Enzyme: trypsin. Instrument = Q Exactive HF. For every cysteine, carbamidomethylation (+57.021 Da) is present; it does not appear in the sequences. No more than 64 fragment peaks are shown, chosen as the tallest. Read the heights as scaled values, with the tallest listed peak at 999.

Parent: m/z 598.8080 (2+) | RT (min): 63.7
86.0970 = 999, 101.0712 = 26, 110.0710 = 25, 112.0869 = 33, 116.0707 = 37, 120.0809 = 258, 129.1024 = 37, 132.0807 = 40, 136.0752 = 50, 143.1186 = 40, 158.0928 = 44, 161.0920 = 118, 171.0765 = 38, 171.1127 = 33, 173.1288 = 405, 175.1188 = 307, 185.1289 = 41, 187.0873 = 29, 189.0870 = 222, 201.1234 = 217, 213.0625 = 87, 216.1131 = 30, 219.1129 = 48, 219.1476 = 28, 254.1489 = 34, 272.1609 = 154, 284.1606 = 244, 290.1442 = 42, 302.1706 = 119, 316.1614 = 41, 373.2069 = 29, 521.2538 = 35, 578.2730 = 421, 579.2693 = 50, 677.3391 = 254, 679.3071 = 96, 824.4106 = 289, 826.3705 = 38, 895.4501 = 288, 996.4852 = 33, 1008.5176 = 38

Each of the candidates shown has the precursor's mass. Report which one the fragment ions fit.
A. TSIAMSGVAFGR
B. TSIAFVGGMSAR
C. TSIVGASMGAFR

Result: B, TSIAFVGGMSAR. Number of matched b and y ions: 7 for A, 10 for B and 5 for C.

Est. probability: 99%
Annotation:
m/z 175.1188: y1
m/z 521.2538: y5
m/z 578.2730: y6
m/z 677.3391: y7
m/z 824.4106: y8
m/z 895.4501: y9
m/z 1008.5176: y10
m/z 189.0870: b2
m/z 302.1706: b3
m/z 373.2069: b4
m/z 158.0928: y1-NH3
m/z 316.1614: y3-NH3
m/z 171.0765: b2-H2O
m/z 284.1606: b3-H2O
m/z 161.0920: a2
m/z 173.1288: int(SI-CO)
m/z 185.1289: int(IA)
m/z 201.1234: int(SI)
m/z 219.1129: int(AF)
m/z 254.1489: int(SIA-H2O)
m/z 272.1609: int(SIA)
m/z 86.0970: immonium L/I
m/z 112.0869: immonium R-NH3
m/z 120.0809: immonium F